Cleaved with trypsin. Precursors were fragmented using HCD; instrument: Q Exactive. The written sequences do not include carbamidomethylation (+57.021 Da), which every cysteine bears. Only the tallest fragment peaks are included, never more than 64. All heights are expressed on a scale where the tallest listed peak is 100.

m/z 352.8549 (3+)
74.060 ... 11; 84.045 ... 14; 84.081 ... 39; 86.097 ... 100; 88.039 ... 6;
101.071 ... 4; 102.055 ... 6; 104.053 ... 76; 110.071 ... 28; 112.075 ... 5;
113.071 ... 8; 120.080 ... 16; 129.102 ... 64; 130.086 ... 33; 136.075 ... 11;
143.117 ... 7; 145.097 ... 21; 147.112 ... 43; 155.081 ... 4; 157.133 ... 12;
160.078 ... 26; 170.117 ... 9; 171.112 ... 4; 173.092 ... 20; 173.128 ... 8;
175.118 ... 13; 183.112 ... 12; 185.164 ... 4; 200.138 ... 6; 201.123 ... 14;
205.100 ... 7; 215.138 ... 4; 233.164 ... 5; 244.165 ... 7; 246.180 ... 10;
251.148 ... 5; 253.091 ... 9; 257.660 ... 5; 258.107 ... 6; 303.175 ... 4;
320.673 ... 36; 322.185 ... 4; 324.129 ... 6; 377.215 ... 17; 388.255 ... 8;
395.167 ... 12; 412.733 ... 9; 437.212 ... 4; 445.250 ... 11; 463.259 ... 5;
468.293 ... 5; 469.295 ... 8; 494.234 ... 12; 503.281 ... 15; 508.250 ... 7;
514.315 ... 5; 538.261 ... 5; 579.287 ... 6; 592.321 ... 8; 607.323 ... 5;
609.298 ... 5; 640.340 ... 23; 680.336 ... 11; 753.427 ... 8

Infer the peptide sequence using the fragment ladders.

From precursor m/z 352.8549 and charge 3+, the neutral mass comes to 1055.543 Da.

y series, C-terminal residue first, counted from water plus a proton (19.018):
y1 147.112: +128.094 = K
y2 246.180: +99.068 = V
y4 388.255: +142.075 = perhaps A + A
y5 503.281: +115.026 = D
y6 640.340: +137.059 = H
y7 753.427: +113.087 = L/I
Interval from the last y ion to the full peptide (MH+): 303.12 = perhaps M(+15.99) + R (order unknown)

Result: <303.12>LHD<142.075>VK, incomplete where a mass is shown. L = Leu or Ile.

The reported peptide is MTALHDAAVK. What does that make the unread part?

Gap 303.12 -> MTA (303.125)
Gap 142.075 -> AA (142.074)
Whole peptide: calculated 1055.543 Da, measured 1055.543.

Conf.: confident, 99%
Fragment annotation:
86.097	imm(L/I)
104.053	imm(M)
129.102	y1-H2O
147.112	y1
84.081	imm(K-NH3)
320.673	y6(2+)
130.086	y1-NH3
110.071	imm(H)
640.340	y6
145.097	TA-CO internal
173.092	TA internal
377.215	y7(2+)
503.281	y5
395.167	HDAA internal
74.060	y1(2+)
246.180	y2
412.733	y8(2+)
253.091	HD internal
388.255	y4
753.427	y7
205.100	a2
143.117	AV-CO internal
88.039	imm(D)
258.107	DAA internal
324.129	HDA internal
251.148	LH internal
463.259	y9(2+)
155.081	TA-H2O internal
322.185	ALH internal
171.112	AV internal
437.212	ALHD internal